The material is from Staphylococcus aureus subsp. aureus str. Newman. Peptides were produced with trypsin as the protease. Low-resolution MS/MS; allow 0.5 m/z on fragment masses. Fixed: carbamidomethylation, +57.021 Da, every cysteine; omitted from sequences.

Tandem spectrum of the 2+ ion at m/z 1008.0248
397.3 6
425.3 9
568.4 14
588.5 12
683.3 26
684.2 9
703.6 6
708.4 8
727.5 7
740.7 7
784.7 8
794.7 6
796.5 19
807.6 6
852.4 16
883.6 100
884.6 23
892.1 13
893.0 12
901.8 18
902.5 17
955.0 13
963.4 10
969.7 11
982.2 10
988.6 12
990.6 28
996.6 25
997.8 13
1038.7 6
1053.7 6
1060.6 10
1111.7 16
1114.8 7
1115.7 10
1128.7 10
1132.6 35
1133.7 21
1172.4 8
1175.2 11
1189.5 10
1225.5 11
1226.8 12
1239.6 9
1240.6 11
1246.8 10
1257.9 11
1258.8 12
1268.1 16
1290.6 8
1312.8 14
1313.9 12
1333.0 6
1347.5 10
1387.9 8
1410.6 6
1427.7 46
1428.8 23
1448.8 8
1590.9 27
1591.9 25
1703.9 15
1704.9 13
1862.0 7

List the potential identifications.
LVVLYDSNDISLDGELNK[Label:13C(6)15N(2)]
Confidence: firm, 99%

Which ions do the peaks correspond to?
m/z 397.3: a4
m/z 425.3: b4
m/z 568.4: y5
m/z 588.5: b5
m/z 683.3: y6
m/z 684.2: y6 isotope
m/z 703.6: b6
m/z 796.5: y7
m/z 883.6: y8
m/z 884.6: y8 isotope
m/z 996.6: y9
m/z 997.8: y9 isotope
m/z 1111.7: y10
m/z 1114.8: b10-H2O
m/z 1115.7: b10-NH3
m/z 1132.6: b10
m/z 1133.7: b10 isotope
m/z 1312.8: y12
m/z 1313.9: y12 isotope
m/z 1333.0: b12
m/z 1427.7: y13
m/z 1428.8: y13 isotope
m/z 1590.9: y14
m/z 1591.9: y14 isotope
m/z 1703.9: y15
m/z 1704.9: y15 isotope

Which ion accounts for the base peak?
The ion at m/z 883.6 is y8, corresponding to the last 8 residues (SLDGELNK), charge 1+.

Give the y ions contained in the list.
y5, y6, y7, y8, y9, y10, y12, y13, y14 and y15.

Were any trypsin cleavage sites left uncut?
None were missed.

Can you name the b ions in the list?
b4, b5, b6, b10 and b12.